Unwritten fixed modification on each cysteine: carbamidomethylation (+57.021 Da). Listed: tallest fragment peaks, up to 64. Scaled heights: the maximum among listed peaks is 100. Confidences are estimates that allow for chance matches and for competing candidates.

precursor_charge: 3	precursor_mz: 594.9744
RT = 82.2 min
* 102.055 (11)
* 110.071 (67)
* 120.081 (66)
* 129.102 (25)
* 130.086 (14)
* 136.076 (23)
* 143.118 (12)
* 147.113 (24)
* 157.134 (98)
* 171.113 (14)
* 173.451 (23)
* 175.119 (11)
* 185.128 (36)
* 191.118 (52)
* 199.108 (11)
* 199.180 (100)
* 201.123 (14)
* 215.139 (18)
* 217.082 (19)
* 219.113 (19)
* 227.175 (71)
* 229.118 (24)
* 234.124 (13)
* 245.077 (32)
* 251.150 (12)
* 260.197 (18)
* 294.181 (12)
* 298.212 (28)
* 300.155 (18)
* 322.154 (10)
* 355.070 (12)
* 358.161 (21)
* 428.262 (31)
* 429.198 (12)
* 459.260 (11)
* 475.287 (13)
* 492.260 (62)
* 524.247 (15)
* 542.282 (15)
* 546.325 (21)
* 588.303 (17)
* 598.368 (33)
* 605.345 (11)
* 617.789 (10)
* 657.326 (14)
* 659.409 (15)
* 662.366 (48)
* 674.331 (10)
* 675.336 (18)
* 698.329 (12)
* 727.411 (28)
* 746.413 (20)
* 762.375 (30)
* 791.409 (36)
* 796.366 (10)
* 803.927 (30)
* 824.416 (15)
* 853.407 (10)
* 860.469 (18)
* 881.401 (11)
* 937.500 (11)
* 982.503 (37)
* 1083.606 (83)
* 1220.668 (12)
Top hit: AFPTLFESVEGLGLM[+15.9949]R
Assignment confidence: 90%
Precursor mass error: -0.5 ppm; Explained intensity: 29%; Backbone bonds with an ion: 7 of 15; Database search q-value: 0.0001; Source protein: Acetylornithine aminotransferase (argD, A0AA86AKJ2); Neutral mass: 1781.901 Da; Order not shown by the fragments: A1-F2, P3-V9, G13-L14
Assignments:
* 102.055 (11) immonium E
* 110.071 (67) ?
* 120.081 (66) immonium F
* 129.102 (25) ?
* 130.086 (14) ?
* 136.076 (23) ?
* 143.118 (12) ?
* 147.113 (24) ?
* 157.134 (98) ?
* 171.113 (14) ?
* 173.451 (23) ?
* 175.119 (11) y1
* 185.128 (36) ?
* 191.118 (52) a2
* 199.108 (11) ?
* 199.180 (100) ?
* 201.123 (14) ?
* 215.139 (18) ?
* 217.082 (19) ?
* 219.113 (19) b2
* 227.175 (71) ?
* 229.118 (24) ?
* 234.124 (13) ?
* 245.077 (32) ?
* 251.150 (12) ?
* 260.197 (18) ?
* 294.181 (12) ?
* 298.212 (28) ?
* 300.155 (18) internal EGL
* 322.154 (10) y2
* 355.070 (12) ?
* 358.161 (21) ?
* 428.262 (31) y4-64
* 429.198 (12) ?
* 459.260 (11) internal FPTL
* 475.287 (13) ?
* 492.260 (62) y4
* 524.247 (15) ?
* 542.282 (15) ?
* 546.325 (21) ?
* 588.303 (17) internal PTLFE
* 598.368 (33) y6-64
* 605.345 (11) y5
* 617.789 (10) ?
* 657.326 (14) ?
* 659.409 (15) ?
* 662.366 (48) y6
* 674.331 (10) ?
* 675.336 (18) internal PTLFES
* 698.329 (12) ?
* 727.411 (28) y7-64
* 746.413 (20) ?
* 762.375 (30) ?
* 791.409 (36) y7
* 796.366 (10) ?
* 803.927 (30) ?
* 824.416 (15) ?
* 853.407 (10) ?
* 860.469 (18) ?
* 881.401 (11) ?
* 937.500 (11) ?
* 982.503 (37) ?
* 1083.606 (83) ?
* 1220.668 (12) ?

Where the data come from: The study covers Sulfurospirillum multivorans and Sulfurospirillum cavolei NBRC 109482. Conditions of this sample: material: cells; extract: crude extract, short SDS gel cleanup. Protease for the digest: trypsin. Instrument = Orbitrap Fusion; fragmentation = HCD.